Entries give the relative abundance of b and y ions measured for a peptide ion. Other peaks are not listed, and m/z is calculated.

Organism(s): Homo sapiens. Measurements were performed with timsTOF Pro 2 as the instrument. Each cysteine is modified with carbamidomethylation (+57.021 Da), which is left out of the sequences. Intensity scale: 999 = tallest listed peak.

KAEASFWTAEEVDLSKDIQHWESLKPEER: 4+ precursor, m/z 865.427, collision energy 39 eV
304.16 542 y2
400.22 653 b4
561.27 771 b10 2+
587.30 673 y9 2+
625.79 699 b11 2+
776.40 215 y12 2+
820.40 568 b7
858.47 679 y7
896.94 646 b16 2+
941.48 999 y15 2+
987.51 561 y8
992.48 986 b9
1055.53 666 y17 2+
1121.53 294 b10
1173.59 836 y9
1349.64 640 b12

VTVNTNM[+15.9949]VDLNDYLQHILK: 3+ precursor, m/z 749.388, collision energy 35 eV
260.20 407 y2
373.28 353 y3
414.23 474 b4
510.34 533 y4
515.28 281 b5
515.29 726 y8 2+
572.31 714 y9 2+
638.40 269 y5
686.37 999 y11 2+
751.48 348 y6
776.36 437 b7
809.42 831 y13 2+
866.44 672 y14 2+
875.43 554 b8
914.55 407 y7
916.96 437 y15 2+
973.99 416 y16 2+
990.46 340 b9
1023.52 554 y17 2+
1029.57 520 y8
1074.04 361 y18 2+
1143.62 378 y9
1371.73 46 y11

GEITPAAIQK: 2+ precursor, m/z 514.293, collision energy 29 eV
401.20 707 b4
459.29 750 y4
530.33 443 y5
627.38 429 y6
640.33 278 b7
728.43 609 y7
841.51 999 y8

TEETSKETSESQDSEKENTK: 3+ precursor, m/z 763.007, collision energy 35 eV
248.16 445 y2
491.25 617 y4
583.27 476 y10 2+
605.26 999 b11 2+
619.34 710 y5
748.38 866 y6
834.84 585 b15 2+
906.41 460 b8
913.92 609 y16 2+
950.44 710 y8
1028.96 937 y18 2+
1078.50 687 y9
1122.48 382 b10
1209.51 437 b11

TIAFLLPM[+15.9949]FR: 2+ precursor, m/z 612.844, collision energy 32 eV
286.18 999 b3
433.24 394 b4
546.33 283 b5
566.28 690 y4
679.36 390 y5
792.44 587 y6
939.51 232 y7
1010.55 296 y8

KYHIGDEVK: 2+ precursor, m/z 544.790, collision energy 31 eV
292.17 999 b2
429.22 647 b3
542.31 855 b4
547.27 431 y5
660.36 633 y6
714.36 518 b6
797.42 453 y7
843.40 633 b7
942.47 747 b8
960.48 86 y8

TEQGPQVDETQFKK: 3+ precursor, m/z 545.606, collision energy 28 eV
359.16 433 b3
416.18 350 b4
422.28 409 y3
497.76 758 y8 2+
610.32 546 y10 2+
638.83 999 y11 2+
641.29 610 b6
651.38 640 y5
702.86 763 y12 2+
767.38 664 y13 2+
780.43 448 y6
855.38 335 b8
895.45 580 y7
994.52 453 y8
1219.63 482 y10

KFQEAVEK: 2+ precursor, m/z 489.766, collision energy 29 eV
446.26 644 y4
575.30 688 y5
604.31 999 b5
703.36 652 y6
850.43 543 y7

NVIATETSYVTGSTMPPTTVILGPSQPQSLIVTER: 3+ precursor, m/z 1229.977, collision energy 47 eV
327.20 441 b3
398.24 314 b4
405.21 604 y3
617.36 197 y5
677.87 999 y12 2+
706.38 587 y13 2+
729.38 726 b7
730.45 482 y6
762.92 923 y14 2+
816.41 616 b8
817.48 656 y7
869.00 703 y16 2+
970.05 709 y18 2+
1042.59 761 y9
1067.10 668 y20 2+
1078.54 593 b10
1132.62 854 y21 2+
1170.65 546 y10
1179.59 679 b11
1236.61 482 b12
1257.68 296 y11
1305.69 999 y25 2+
1323.64 523 b13
1354.73 308 y12
1411.75 378 y13
1480.28 256 y28 2+
1555.73 465 b15

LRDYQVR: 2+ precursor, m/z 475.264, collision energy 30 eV
385.22 749 b3
548.28 824 b4
565.31 518 y4
676.34 375 b5
680.34 999 y5